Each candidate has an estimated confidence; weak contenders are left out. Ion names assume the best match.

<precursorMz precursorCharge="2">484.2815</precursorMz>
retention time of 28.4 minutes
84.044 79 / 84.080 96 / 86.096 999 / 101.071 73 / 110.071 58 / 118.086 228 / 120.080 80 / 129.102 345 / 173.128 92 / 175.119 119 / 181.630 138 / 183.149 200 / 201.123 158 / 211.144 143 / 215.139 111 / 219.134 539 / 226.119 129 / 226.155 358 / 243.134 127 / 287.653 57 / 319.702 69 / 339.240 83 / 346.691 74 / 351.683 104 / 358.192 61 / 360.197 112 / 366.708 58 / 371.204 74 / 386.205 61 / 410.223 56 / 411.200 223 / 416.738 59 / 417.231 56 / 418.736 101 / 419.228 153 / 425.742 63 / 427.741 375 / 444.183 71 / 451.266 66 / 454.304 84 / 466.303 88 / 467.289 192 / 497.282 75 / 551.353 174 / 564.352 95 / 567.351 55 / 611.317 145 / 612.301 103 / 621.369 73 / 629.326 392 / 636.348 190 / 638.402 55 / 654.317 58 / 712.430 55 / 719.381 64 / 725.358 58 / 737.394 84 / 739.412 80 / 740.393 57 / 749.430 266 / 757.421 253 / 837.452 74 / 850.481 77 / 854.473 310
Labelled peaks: 84.04 [Q-NH3 immonium], 84.08 [K-NH3 immonium], 86.10 [L/I immonium], 101.07 [Q immonium], 118.09 [y1], 183.15 [a2], 201.12 [y2-H2O], 211.14 [b2], 219.13 [y2], 226.12 [int PQ], 226.16 [int PK], 339.24 [b3], 366.71 [b7-NH3^2], 386.21 [y4-H2O], 411.20 [int PQGQ], 416.74 [b8-H2O^2], 417.23 [b8-NH3^2], 418.74 [y8-H2O^2], 419.23 [y8-NH3^2], 425.74 [b8^2], 427.74 [y8^2], 451.27 [int PKPQ], 564.35 [b5], 611.32 [y6-H2O], 612.30 [y6-NH3], 621.37 [b6], 629.33 [y6], 636.35 [int PKPQGQ], 739.41 [y7-H2O], 740.39 [y7-NH3], 749.43 [b7], 757.42 [y7], 837.45 [y8-NH3], 850.48 [b8], 854.47 [y8]
Rank 1: LPKPQGQTV
Probability: 0.99
PTMs: none
Formula: C43H74N12O13
Calculated mass: 966.5498 Da
Error: -1.4 ppm
Explained intensity: 70%
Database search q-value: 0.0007
Specificity: one end was not made by the enzyme
Order not shown by the fragments: P4-Q5

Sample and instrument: This sample is of Arabidopsis thaliana origin. Sample details: genotype: DCS2 overexpression (YFP tag); treatment: immunoprecipitation bait DCS2 (YFP tag). The proteins were cleaved with trypsin. Mass spectrometer Orbitrap Fusion, fragmentation HCD.